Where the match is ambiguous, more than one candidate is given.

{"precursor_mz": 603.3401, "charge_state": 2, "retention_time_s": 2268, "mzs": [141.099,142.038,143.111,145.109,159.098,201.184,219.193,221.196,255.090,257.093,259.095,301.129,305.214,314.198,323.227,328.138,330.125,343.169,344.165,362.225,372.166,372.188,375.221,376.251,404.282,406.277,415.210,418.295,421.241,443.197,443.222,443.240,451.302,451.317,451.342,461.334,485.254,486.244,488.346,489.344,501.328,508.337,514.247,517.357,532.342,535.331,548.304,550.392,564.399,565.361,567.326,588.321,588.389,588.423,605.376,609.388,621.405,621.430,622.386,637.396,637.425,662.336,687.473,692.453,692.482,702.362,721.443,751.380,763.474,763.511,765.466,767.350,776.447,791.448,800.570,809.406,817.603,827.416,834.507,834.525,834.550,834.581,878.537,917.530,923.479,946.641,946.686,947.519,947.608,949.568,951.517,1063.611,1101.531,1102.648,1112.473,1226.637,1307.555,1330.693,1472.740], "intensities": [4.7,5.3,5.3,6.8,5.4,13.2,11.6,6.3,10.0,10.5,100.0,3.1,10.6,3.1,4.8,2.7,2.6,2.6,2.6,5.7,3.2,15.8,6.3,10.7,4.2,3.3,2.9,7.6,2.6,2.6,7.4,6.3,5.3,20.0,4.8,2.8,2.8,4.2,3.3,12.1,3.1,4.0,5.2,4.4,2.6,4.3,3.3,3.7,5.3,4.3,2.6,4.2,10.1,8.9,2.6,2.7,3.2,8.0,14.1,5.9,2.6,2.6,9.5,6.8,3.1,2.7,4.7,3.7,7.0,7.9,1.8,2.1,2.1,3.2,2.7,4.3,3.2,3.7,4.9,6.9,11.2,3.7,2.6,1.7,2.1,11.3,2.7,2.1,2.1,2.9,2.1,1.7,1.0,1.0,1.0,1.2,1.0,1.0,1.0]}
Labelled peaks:
| m/z | ion |
|---|---|
| 259.095 | b2 |
| 305.214 | whole tag |
| 443.222 | b4 |
| 451.317 | y1 |
| 514.247 | b5 |
| 564.399 | y2 |
| 692.453 | y3 |
| 763.511 | y4 |
| 834.525 | y5 |
| 947.608 | y6 |
Match: [+42.0106]-ESIAAQLK[+304.2054] 0.99
Share of listed intensity explained: 29%
Bond coverage: 6 of 7
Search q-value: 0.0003
Order taken from the database: E1-S2

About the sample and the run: Species of origin: Arachis hypogaea. The sample: run type: fraction series; material: shell; extract: high-pH reversed-phase peptide fraction; itraq channels: mixed treatment conditions. Proteins were cut into peptides with trypsin. The experiment used TripleTOF 5600 as its mass spectrometer.